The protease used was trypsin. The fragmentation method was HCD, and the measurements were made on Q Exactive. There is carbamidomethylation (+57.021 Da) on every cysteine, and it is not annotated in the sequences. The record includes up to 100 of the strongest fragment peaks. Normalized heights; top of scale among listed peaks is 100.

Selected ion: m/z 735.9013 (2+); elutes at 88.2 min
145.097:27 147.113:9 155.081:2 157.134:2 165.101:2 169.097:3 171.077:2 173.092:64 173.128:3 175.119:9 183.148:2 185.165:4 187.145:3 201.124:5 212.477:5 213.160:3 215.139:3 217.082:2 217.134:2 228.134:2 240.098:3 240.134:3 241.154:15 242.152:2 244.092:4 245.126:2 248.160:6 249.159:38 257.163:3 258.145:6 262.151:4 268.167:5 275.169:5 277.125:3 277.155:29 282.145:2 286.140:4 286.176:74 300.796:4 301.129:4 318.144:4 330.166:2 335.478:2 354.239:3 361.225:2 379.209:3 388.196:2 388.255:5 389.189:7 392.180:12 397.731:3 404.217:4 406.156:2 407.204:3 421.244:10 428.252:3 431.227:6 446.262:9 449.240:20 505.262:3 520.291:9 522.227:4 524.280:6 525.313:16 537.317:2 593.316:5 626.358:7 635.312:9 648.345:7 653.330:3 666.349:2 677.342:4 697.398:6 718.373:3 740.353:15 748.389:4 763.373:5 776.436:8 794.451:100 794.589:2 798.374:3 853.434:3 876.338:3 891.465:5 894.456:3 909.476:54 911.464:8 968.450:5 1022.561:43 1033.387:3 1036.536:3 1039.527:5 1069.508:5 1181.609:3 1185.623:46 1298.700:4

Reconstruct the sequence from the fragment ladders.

In neutral form, the 2+ precursor at m/z 735.9013 has a mass of 1469.788 Da.

y ions: C-terminus first, starting mass water plus a proton (19.018):
y1 147.113: +128.095 = K
y2 275.169: +128.056 = Q
y3 388.255: +113.086 = L/I
y4 525.313: +137.058 = H
y5 626.358: +101.045 = T
y6 697.398: +71.040 = A
y7 794.451: +97.053 = P
y8 909.476: +115.025 = D
y9 1022.561: +113.085 = L/I
y10 1185.623: +163.062 = Y
y11 1298.700: +113.077 = L/I
Difference between MH+ and the last y ion: 172.10 = a gap (could be A + T, in either order)

b ladder, read from the N-terminal end, beginning with a proton (1.007):
b2 173.092: +172.085 = a gap (could be A + T, in either order)
b3 286.176: +113.084 = L/I
b4 449.240: +163.064 = Y
b6 677.342: +228.102 = a gap (could be D + L/I, or E + V, or M + P, or N + N, in either order)

Putting the steps together: (172.085 Da)LYLDPATHLQK. This is not a full sequence. Mass does not tell L from I, so L stands for either.

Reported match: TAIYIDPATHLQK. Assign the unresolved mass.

The gap of 172.085 is TA, calculated 172.085.
Total: 1469.788 Da calculated, 1469.788 Da from the precursor.

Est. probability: 0.99
Annotated peaks:
- a2, 145.097
- y1, 147.113
- b2-H2O, 155.081
- internal-PA, 169.097
- b2, 173.092
- internal-LQ, 242.152
- internal-IY-CO, 249.159
- y2-H2O, 257.163
- y2-NH3, 258.145
- b3-H2O, 268.167
- y2, 275.169
- internal-IY, 277.155
- b3, 286.176
- internal-HLQ, 379.209
- y3, 388.255
- internal-YID, 392.180
- y7^2, 397.731
- internal-PATH, 407.204
- a4, 421.244
- b4-H2O, 431.227
- b4, 449.240
- internal-IYID, 505.262
- internal-PATHL, 520.291
- y4, 525.313
- y10^2, 593.316
- y5, 626.358
- internal-PATHLQ, 648.345
- b6, 677.342
- y6, 697.398
- y7-H2O, 776.436
- y7, 794.451
- y8-H2O, 891.465
- y8, 909.476
- y9, 1022.561
- y10, 1185.623
- y11, 1298.700